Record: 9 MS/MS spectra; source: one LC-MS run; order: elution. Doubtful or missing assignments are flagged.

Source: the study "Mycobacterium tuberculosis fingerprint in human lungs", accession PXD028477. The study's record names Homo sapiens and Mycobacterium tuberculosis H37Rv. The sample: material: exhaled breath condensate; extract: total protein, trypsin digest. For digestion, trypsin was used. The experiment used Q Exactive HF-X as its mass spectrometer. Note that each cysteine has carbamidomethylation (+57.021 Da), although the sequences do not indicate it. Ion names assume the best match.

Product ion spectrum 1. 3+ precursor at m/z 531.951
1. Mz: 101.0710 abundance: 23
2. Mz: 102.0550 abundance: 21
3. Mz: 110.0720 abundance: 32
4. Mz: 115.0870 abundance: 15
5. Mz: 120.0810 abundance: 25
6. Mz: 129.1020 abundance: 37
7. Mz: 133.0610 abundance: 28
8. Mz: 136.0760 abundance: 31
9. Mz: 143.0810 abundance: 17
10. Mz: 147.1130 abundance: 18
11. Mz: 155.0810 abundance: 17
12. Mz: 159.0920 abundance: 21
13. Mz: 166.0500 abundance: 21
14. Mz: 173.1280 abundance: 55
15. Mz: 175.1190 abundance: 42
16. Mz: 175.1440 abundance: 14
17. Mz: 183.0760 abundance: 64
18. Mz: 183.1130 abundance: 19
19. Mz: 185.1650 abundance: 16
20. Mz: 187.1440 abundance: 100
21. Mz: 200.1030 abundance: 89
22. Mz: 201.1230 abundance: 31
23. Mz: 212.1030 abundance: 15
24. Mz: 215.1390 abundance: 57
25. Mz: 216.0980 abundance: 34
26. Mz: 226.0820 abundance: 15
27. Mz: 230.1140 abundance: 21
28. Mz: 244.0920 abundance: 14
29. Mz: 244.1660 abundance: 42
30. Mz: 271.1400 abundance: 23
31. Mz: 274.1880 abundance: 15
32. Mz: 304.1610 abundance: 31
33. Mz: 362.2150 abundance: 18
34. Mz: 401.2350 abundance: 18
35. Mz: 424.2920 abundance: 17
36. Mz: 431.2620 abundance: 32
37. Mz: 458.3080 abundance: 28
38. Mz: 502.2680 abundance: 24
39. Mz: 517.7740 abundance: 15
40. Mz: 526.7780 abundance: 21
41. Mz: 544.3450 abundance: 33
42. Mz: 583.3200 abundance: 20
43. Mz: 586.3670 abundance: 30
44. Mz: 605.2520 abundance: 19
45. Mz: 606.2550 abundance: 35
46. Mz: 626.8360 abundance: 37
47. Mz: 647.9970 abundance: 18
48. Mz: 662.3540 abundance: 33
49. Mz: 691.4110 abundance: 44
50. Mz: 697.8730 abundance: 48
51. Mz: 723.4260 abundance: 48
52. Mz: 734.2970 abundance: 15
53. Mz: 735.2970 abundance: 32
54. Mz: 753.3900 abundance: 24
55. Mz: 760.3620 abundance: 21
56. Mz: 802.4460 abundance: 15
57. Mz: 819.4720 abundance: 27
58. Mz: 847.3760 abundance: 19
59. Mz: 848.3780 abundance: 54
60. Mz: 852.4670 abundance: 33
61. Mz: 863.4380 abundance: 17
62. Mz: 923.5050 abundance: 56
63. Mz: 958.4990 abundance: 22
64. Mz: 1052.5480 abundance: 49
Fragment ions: 175.1190 is y_1; 274.1880 is y_2; 458.3080 is y_4; 586.3670 is y_5; 723.4260 is y_6; 362.2150 is y_6(2+); 852.4670 is y_7; 923.5050 is y_8; 1052.5480 is y_9; 526.7780 is y_9(2+); 583.3200 is y_10(2+); 626.8360 is y_11(2+); 662.3540 is y_12(2+); 697.8730 is y_13(2+); 200.1030 is b_2; 271.1400 is b_3; 517.7740 is y_9-H2O(2+); 753.3900 is y_14-NH3(2+); 183.0760 is b_2-NH3; 212.1030 is int AAS-H2O; 230.1140 is int AAS; 101.0710 is imm(Q); 102.0550 is imm(E); 110.0720 is imm(H)
Match: AQAASLEAEHQAIVR
Probability correct: 99%
Competing matches: none close
Species: Mycobacterium tuberculosis
Measured neutral mass: 1592.831 Da

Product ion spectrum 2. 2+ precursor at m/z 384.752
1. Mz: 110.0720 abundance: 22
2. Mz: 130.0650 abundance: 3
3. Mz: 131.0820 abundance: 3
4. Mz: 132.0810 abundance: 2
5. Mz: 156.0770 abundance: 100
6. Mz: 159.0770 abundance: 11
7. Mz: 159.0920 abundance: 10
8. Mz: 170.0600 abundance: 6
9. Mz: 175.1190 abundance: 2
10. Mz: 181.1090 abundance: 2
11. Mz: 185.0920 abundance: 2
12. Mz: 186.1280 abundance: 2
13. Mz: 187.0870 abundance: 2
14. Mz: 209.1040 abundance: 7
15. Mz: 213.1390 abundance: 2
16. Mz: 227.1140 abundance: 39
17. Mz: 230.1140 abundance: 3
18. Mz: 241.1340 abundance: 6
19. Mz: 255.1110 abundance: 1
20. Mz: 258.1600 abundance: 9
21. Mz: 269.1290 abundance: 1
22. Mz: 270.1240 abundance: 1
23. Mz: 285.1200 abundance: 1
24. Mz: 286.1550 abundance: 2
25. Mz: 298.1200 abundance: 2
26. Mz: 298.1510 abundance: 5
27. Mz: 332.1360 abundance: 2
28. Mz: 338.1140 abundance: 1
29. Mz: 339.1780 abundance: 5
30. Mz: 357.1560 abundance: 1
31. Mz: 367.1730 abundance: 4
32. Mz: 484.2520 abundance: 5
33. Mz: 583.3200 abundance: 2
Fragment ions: no assignments
Match: AGPLIAVK
Probability correct: 60%
Competing matches: none close
Measured neutral mass: 767.489 Da

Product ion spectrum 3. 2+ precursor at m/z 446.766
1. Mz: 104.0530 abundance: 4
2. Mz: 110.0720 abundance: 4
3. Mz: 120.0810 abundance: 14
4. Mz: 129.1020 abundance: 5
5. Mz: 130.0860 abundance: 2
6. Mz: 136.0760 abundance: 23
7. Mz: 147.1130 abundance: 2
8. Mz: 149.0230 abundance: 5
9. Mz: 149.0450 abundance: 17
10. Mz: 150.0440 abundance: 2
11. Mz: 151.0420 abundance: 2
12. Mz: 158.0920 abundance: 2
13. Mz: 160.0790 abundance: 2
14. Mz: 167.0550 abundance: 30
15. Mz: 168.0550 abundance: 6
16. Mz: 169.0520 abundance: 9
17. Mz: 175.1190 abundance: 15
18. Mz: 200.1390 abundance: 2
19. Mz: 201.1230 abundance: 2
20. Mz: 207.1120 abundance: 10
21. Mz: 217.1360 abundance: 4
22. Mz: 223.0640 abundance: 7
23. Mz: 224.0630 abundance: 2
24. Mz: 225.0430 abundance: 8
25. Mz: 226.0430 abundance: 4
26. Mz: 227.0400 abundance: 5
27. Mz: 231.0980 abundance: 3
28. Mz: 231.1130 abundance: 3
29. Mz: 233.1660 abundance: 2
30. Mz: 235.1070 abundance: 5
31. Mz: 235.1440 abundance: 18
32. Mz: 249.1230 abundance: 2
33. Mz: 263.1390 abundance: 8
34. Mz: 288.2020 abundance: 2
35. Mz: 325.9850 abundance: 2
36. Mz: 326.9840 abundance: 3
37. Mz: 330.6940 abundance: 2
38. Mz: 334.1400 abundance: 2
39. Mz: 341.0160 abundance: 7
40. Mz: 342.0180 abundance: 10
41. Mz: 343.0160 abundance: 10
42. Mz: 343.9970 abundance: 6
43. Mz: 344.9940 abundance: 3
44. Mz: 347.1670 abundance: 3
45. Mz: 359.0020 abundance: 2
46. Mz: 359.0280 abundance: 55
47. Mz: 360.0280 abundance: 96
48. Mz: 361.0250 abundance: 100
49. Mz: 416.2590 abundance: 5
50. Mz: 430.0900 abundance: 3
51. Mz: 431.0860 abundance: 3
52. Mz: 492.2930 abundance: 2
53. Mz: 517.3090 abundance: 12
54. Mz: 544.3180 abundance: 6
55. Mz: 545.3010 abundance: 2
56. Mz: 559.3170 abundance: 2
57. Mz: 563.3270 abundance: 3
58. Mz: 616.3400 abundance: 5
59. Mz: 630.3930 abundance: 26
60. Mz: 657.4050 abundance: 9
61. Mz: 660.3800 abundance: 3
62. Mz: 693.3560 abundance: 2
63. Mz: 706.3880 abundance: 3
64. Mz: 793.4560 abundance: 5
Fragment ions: 175.1190 is y_1; 288.2020 is y_2; 517.3090 is y_5; 630.3930 is y_6; 793.4560 is y_7; 263.1390 is b_2; 158.0920 is y_1-NH3; 235.1440 is a_2; 136.0760 is imm(Y)
Match: VYLATGLR
Probability correct: 95%
Competing matches: none close
Species: Mycobacterium tuberculosis
Measured neutral mass: 891.517 Da

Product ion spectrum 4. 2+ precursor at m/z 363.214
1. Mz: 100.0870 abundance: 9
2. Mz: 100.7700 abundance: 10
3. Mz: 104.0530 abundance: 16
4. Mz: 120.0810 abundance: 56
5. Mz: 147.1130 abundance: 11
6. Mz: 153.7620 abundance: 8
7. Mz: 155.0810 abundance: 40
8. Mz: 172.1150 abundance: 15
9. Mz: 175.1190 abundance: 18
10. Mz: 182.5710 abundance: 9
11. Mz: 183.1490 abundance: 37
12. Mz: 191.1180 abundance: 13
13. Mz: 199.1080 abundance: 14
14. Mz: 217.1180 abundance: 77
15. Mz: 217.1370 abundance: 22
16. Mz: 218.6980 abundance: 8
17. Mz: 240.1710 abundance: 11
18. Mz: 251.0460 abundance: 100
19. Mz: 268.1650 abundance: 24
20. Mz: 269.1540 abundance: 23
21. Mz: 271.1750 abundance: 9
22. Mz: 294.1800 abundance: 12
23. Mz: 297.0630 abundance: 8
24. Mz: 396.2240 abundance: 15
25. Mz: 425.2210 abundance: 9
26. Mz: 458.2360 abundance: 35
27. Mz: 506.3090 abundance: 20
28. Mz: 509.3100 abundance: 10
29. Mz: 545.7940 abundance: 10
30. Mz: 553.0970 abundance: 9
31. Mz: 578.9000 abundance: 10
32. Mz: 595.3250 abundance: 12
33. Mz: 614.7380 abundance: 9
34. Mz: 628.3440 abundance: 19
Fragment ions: 217.1180 is y_2; 268.1650 is b_3; 509.3100 is b_6; 199.1080 is y_2-H2O; 240.1710 is a_3
Match: LGPIGAPT
Probability correct: 80%
Competing matches: none close
Measured neutral mass: 724.413 Da

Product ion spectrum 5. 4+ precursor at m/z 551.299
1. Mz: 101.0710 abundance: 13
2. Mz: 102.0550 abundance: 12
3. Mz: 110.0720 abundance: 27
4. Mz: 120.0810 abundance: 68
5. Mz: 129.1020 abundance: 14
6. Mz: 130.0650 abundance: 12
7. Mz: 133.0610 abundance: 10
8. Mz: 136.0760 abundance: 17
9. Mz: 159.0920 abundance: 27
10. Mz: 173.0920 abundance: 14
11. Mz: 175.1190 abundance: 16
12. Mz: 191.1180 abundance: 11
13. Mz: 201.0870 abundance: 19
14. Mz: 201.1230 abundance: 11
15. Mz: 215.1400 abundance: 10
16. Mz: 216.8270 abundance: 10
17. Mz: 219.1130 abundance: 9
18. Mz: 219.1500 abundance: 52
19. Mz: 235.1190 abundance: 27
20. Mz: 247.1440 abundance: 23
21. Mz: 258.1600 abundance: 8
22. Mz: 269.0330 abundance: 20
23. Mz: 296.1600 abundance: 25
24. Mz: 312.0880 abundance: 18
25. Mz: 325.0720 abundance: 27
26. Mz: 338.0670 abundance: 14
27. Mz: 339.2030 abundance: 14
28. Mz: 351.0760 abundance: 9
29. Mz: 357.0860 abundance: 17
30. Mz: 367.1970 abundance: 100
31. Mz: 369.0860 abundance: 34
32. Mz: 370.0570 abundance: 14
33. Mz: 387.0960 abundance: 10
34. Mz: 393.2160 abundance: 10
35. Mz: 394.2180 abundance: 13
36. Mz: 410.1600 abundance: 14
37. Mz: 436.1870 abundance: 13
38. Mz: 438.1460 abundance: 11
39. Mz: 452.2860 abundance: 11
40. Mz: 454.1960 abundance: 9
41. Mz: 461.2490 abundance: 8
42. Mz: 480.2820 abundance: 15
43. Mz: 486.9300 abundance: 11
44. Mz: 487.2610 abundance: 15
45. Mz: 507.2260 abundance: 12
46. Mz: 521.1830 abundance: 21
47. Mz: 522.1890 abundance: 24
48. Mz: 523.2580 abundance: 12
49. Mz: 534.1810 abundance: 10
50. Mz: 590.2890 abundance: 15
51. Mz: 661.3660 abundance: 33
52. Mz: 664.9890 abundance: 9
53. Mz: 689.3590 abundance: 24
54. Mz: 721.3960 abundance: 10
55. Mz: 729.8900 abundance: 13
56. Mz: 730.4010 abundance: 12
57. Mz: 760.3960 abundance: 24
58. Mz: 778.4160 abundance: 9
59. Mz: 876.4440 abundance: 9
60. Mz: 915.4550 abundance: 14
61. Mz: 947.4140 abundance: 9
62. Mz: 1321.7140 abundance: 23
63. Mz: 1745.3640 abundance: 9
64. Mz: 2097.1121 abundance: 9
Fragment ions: 175.1190 is y_1; 461.2490 is y_4; 590.2890 is y_5; 689.3590 is y_6; 760.3960 is y_7; 1321.7140 is y_12; 661.3660 is y_12(2+); 729.8900 is y_13(2+); 486.9300 is y_13(3+); 778.4160 is y_14(2+); 247.1440 is b_2; 219.1500 is a_2; 101.0710 is imm(Q); 102.0550 is imm(E); 110.0720 is imm(H); 120.0810 is imm(F); 487.2610 is y_13(3+)+i
Match: VFAELSPHPLLTHAVEQTGR
Probability correct: 90%
Competing matches: none close
Species: Mycobacterium tuberculosis
Measured neutral mass: 2201.167 Da

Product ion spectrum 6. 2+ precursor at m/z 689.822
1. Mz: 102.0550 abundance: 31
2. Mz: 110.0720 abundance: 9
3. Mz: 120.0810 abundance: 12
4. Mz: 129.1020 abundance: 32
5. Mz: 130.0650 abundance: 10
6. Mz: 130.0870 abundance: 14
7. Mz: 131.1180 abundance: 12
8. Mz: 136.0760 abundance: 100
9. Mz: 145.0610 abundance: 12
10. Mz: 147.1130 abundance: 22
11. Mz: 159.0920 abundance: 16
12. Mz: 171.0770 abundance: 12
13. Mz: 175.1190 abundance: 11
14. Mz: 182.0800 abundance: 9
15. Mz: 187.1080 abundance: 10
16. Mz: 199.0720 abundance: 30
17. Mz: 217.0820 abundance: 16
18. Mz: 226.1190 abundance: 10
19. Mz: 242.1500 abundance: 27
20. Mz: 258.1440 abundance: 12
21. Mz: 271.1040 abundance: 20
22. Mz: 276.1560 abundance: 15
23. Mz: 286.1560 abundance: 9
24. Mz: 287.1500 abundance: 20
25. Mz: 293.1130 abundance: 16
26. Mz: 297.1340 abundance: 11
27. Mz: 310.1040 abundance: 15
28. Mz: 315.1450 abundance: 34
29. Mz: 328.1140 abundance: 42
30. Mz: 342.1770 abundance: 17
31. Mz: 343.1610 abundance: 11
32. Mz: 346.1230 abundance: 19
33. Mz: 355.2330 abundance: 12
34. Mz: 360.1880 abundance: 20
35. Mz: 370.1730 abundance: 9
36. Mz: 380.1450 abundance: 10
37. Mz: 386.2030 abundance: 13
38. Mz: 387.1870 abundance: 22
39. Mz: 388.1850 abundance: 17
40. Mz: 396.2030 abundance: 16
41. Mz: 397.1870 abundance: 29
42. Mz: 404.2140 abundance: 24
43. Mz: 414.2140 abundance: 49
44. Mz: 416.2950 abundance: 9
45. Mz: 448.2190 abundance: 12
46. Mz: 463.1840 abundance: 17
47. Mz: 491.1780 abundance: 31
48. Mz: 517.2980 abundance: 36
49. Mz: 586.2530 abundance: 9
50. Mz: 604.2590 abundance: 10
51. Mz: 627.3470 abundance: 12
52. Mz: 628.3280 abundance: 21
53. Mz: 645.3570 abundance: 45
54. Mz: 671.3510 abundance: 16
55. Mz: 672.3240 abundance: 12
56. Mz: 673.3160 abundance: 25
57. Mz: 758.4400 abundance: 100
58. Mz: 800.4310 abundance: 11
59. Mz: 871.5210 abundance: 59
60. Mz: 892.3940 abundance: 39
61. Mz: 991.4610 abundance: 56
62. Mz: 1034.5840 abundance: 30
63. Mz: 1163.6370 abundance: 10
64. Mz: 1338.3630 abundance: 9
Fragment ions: 147.1130 is y_1; 448.2190 is y_3; 892.3940 is y_7; 991.4610 is y_8; 145.0610 is b_2; 388.1850 is b_5; 129.1020 is y_1-H2O; 130.0870 is y_1-NH3; 271.1040 is b_4-H2O; 370.1730 is b_5-H2O; 360.1880 is a_5; 159.0920 is imm(W)
Match: SGSGVVGNSWWDK
Probability correct: 90%
Competing matches: none close
Species: Mycobacterium tuberculosis
Measured neutral mass: 1377.629 Da
Likely also present: ESEYLLQLQEK (2+), giving 217.0820 is b_2; 276.1560 is y_2; 346.1230 is b_3; 404.2140 is y_3; 517.2980 is y_4; 645.3570 is y_5; 758.4400 is y_6; 871.5210 is y_7; 1034.5840 is y_8; 1163.6370 is y_9

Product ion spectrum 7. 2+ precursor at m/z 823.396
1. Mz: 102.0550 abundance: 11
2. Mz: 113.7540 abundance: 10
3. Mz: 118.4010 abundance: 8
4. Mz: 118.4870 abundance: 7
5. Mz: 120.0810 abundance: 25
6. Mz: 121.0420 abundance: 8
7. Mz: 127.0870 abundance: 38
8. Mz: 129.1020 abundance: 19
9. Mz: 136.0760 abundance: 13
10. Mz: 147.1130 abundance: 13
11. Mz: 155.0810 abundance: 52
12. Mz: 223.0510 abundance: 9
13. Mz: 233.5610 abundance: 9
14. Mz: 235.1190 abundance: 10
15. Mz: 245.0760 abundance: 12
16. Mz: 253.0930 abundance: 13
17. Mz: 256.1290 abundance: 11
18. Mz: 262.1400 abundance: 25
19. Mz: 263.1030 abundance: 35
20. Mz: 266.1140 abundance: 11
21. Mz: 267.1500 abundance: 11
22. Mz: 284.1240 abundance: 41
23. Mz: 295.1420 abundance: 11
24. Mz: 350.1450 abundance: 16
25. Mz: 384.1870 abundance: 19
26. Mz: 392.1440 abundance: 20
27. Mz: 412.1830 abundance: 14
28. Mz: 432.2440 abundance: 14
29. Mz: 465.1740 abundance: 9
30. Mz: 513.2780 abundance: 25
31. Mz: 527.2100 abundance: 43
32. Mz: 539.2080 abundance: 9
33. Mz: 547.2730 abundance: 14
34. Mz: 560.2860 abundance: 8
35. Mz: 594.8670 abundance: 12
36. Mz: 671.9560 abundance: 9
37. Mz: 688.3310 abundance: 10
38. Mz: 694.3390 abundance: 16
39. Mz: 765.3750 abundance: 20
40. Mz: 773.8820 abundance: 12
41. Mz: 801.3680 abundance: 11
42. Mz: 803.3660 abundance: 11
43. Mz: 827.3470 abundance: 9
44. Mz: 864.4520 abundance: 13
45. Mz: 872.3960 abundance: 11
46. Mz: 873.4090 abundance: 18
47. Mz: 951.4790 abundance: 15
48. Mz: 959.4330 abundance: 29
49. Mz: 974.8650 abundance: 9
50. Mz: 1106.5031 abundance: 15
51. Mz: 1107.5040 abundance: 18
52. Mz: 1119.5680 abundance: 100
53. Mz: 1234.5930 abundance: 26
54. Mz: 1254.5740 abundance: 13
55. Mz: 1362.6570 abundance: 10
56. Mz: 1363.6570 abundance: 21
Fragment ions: 147.1130 is y_1; 262.1400 is y_2; 432.2440 is y_4; 547.2730 is y_5; 694.3390 is y_6; 765.3750 is y_7; 864.4520 is y_8; 951.4790 is y_9; 1119.5680 is y_11; 560.2860 is y_11(2+); 1234.5930 is y_12; 1362.6570 is y_14; 155.0810 is b_2; 284.1240 is b_3; 412.1830 is b_5; 527.2100 is b_6; 129.1020 is y_1-H2O; 266.1140 is b_3-H2O; 127.0870 is a_2; 256.1290 is a_3; 384.1870 is a_5; 263.1030 is int FD; 102.0550 is imm(E); 120.0810 is imm(F)
Match: GPEGADPASVAFDAVDK
Probability correct: 90%
Competing matches: none close
Species: Mycobacterium tuberculosis
Measured neutral mass: 1644.777 Da

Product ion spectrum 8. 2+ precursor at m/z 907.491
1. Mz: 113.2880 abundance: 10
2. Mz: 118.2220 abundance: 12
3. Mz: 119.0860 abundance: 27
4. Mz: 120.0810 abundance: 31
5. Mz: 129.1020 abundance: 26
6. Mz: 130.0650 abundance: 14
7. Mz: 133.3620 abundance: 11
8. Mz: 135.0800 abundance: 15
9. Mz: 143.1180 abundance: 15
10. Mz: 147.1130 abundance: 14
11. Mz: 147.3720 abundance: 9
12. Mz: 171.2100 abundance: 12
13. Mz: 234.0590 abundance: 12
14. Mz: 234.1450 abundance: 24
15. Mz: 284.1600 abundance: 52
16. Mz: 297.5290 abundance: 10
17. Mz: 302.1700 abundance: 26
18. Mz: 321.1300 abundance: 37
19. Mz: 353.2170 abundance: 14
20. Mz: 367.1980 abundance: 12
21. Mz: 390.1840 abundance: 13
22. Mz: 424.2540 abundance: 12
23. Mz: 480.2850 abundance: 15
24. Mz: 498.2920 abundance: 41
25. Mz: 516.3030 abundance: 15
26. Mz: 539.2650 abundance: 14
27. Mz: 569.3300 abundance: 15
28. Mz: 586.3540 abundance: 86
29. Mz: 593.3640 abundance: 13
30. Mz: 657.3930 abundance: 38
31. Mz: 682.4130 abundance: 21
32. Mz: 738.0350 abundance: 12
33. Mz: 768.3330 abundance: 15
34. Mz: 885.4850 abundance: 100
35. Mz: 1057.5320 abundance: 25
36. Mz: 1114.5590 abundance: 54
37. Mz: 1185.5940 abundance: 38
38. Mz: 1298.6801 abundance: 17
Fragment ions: 147.1130 is y_1; 234.1450 is y_2; 586.3540 is y_6; 657.3930 is y_7; 885.4850 is y_9; 1057.5320 is y_11; 1114.5590 is y_12; 1185.5940 is y_13; 1298.6801 is y_14; 302.1700 is b_3; 516.3030 is b_5; 129.1020 is y_1-H2O; 569.3300 is y_6-NH3; 284.1600 is b_3-H2O; 498.2920 is b_5-H2O; 682.4130 is b_7-H2O; 353.2170 is int PAAI; 539.2650 is int PMAPAA
Match: STLLTLAGGDPMAPAAISK
Probability correct: 99%
Competing matches: none close
Species: Mycobacterium tuberculosis
Measured neutral mass: 1812.967 Da

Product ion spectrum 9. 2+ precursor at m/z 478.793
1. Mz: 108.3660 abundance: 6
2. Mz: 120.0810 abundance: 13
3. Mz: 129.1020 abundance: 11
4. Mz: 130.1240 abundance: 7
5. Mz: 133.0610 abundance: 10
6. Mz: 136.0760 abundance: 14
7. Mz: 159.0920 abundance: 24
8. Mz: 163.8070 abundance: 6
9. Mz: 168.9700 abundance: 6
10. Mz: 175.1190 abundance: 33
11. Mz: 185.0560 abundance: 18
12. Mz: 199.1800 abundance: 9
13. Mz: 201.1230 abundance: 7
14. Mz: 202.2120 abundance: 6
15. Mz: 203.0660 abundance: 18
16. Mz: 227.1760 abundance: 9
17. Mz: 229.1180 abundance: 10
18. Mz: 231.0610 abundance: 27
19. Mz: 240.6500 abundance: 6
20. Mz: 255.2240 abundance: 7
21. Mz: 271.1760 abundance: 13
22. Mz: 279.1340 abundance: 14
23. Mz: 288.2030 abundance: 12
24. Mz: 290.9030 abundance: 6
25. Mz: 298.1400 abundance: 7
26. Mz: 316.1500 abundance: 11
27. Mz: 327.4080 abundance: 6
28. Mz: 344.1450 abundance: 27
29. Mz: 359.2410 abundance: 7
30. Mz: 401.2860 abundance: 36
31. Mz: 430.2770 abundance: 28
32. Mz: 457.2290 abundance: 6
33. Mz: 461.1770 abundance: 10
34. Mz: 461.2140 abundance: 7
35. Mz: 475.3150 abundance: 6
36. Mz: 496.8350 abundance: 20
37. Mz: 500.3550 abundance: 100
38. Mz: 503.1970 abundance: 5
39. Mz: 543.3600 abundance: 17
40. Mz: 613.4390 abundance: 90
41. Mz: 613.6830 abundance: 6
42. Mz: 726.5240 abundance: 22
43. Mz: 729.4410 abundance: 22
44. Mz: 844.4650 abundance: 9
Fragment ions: 175.1190 is y_1; 288.2030 is y_2; 401.2860 is y_3; 500.3550 is y_4; 613.4390 is y_5; 726.5240 is y_6; 231.0610 is b_2; 344.1450 is b_3; 457.2290 is b_4; 271.1760 is y_2-NH3; 203.0660 is a_2; 316.1500 is a_3; 199.1800 is int LL-CO; 201.1230 is int DL-CO; 227.1760 is int LL; 229.1180 is int DL
Match: DDLLVLLR
Probability correct: 99%
Competing matches: none close
Species: Mycobacterium tuberculosis
Measured neutral mass: 955.571 Da